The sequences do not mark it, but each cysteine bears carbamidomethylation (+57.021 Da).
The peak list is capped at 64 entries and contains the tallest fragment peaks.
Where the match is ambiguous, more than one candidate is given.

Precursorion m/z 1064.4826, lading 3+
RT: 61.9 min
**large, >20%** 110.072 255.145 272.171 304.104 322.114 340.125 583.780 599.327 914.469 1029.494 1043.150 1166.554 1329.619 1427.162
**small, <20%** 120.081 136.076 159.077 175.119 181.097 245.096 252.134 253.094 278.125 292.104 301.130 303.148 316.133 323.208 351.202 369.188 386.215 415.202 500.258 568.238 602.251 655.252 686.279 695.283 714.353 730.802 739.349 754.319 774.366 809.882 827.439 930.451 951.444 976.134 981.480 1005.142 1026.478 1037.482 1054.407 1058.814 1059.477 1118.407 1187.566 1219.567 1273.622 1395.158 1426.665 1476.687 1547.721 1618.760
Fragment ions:
175.119	y(1)
272.171	y(2)
386.215	y(3)
500.258	y(4)
599.327	y(5)
714.353	y(6)
827.439	y(7)
914.469	y(8)
1029.494	y(9)
1166.554	y(10)
583.780	y(10)++
1329.619	y(11)
1476.687	y(12)
1547.721	y(13)
774.366	y(13)++
1618.760	y(14)
809.882	y(14)++
930.451	y(17)++
1219.567	y(22)++
1426.665	y(26)++
951.444	y(26)+++
340.125	b(3)
655.252	b(6)
754.319	b(7)
1118.407	b(10)
695.283	b(13)++
730.802	b(14)++
255.145	y(2)-NH3
369.188	y(3)-NH3
1187.566	y(22)-CH4SO++
322.114	b(3)-H2O
1054.407	b(10)-CH4SO
686.279	b(13)-H2O++
1043.150	prec-CH4SO+++
1058.814	prec-NH3+++
159.077	int(TG)
245.096	int(PM[Oxidation])
253.094	int(HD)
301.130	int(YH)
316.133	int(PM[Oxidation]A)
415.202	int(PM[Oxidation]AV)
110.072	immonium H
120.081	immonium F
136.076	immonium Y
1427.162	y(26)++ M+1
Putative peptide: DSHPM[Oxidation]AVM[Oxidation]CGITGALAAFYHDSLDVNNPR, confident
PTMs: oxidation on M5 and oxidation on M8 | Elemental formula: C135H207N39O45S3 | Mass error: -0.3 ppm | Backbone bonds with an ion: 21 of 28 | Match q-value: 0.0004

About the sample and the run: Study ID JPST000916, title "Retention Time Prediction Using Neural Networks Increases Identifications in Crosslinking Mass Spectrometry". The sample was obtained from Escherichia coli. Recorded for this sample: strain: K-12 BW25113; material: cell lysate (soluble high molecular weight proteome); treatment: crosslinked with disuccinimidyl suberate; extract: SEC fractions pooled, SCX and hSAX fractionation; fraction: SCX 18, hSAX 10. The digestion used trypsin. The mass spectrometer used for acquisition was Q Exactive.